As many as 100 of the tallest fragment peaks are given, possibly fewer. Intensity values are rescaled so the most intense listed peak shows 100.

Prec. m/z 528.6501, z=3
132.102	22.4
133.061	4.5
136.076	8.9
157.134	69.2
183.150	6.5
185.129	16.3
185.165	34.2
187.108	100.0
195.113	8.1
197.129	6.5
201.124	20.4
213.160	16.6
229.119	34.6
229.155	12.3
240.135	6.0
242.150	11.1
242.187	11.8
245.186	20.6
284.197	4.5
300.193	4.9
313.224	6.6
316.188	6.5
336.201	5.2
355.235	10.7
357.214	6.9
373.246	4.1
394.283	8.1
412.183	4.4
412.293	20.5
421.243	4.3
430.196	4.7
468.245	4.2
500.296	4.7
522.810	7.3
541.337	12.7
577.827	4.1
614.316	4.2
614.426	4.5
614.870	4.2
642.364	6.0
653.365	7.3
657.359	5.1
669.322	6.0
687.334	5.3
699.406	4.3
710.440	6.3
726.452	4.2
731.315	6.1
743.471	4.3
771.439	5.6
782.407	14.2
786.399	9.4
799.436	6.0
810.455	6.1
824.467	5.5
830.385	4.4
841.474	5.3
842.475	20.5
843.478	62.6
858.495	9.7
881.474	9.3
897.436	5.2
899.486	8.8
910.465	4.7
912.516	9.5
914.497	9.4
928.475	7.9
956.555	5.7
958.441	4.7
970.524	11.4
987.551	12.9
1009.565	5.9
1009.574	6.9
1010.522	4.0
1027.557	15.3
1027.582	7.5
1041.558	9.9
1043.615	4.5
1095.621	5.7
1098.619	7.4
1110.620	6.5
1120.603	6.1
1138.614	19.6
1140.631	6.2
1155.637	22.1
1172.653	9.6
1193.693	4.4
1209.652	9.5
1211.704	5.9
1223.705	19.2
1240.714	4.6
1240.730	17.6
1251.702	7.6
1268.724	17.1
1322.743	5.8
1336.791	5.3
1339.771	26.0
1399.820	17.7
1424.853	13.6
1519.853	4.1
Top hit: ALKVEGKDEKIQLL (almost certain)
Molecular formula: C71H126N18O22
Monoisotopic mass: 1582.9294 Da
Intensity explained: 31%
Cleavages seen: 11 of 13
Protein: non-specific serine/threonine protein kinase (C08F8.6, Q17825)
Protein positions: 42-55
Precursor neutral mass: 1582.928 Da
Stretches of unproven order: A1-L2, G6-K7
Annotation: y1 at 132.102; a2 at 157.134; b2 at 185.129; y2 at 245.186; b3 at 313.224; y3-H2O at 355.235; int. KVE at 357.214; y3 at 373.246; b4-H2O at 394.283; b4 at 412.293; b8++ at 421.243; int. EGKD at 430.196; b5 at 541.337; y10-H2O++ at 577.827; y5 at 614.426; b7 at 726.452; y6 at 743.471; b8 at 841.474; y7 at 858.495; b9 at 970.524; y9 at 1043.615; b10 at 1098.619; y10-NH3 at 1155.637; y10 at 1172.653; b11-H2O at 1193.693; b11 at 1211.704; b12-NH3 at 1322.743; b12 at 1339.771; y12 at 1399.820

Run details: The sample was sourced from Caenorhabditis elegans. Sample details: strain: syp-4::ha(ie29); gfp::cosa-1(meIs8); genotype: HA-tagged SYP-4, GFP-tagged COSA-1; material: meiotic nuclei from germline; time: young adult (48 hours after L1); medium: peptone-enriched nematode growth medium with E. coli OP50; treatment: bait: anti-HA antibody (SYP-4::HA); extract: anti-HA immunoprecipitation, in-gel digestion. The proteins underwent chymotrypsin digestion.